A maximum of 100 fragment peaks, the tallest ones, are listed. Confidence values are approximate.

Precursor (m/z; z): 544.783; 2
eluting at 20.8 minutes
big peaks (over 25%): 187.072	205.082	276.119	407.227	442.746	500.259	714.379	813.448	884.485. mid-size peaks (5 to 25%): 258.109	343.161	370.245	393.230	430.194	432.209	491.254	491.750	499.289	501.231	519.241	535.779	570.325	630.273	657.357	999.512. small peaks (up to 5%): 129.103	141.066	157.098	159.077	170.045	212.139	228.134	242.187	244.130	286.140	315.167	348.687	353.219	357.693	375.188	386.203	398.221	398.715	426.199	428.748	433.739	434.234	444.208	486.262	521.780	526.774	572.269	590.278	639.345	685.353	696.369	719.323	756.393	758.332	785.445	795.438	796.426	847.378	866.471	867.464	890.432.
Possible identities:
1) KLQEASGVADA (0.99)
Mods: none | Share of listed intensity explained: 93% | Observed mass: 1087.551 Da | Residues the ladder does not order: K1-L2
Explained peaks: 129.103 = GV-CO internal; 141.066 = AS-H2O internal; 157.098 = GV internal; 159.077 = AS internal; 187.072 = y(2)-H2O; 205.082 = y(2); 228.134 = GVA internal; 242.187 = b(2); 244.130 = SGV internal; 258.109 = y(3)-H2O; 276.119 = y(3); 286.140 = VAD internal; 315.167 = ASGV internal; 343.161 = GVAD internal; 348.687 = b(7)-H2O 2+; 353.219 = b(3)-NH3; 357.693 = b(7) 2+; 370.245 = b(3); 375.188 = y(4); 398.221 = b(8)-H2O 2+; 398.715 = b(8)-NH3 2+; 407.227 = b(8) 2+; 432.209 = y(5); 433.739 = b(9)-H2O 2+; 434.234 = b(9)-NH3 2+; 442.746 = b(9) 2+; 491.254 = b(10)-H2O 2+; 491.750 = b(10)-NH3 2+; 499.289 = b(4); 500.259 = b(10) 2+; 501.231 = y(6)-H2O; 519.241 = y(6); 535.779 = precursor-H2O 2+; 570.325 = b(5); 572.269 = y(7)-H2O; 590.278 = y(7); 639.345 = b(6)-H2O; 657.357 = b(6); 696.369 = b(7)-H2O; 714.379 = b(7); 719.323 = y(8); 795.438 = b(8)-H2O; 796.426 = b(8)-NH3; 813.448 = b(8); 847.378 = y(9); 866.471 = b(9)-H2O; 867.464 = b(9)-NH3; 884.485 = b(9); 999.512 = b(10)

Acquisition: The sample: run type: standard. Tandem mass spectra were obtained by HCD. No biological sample was used; the peptides were synthesised.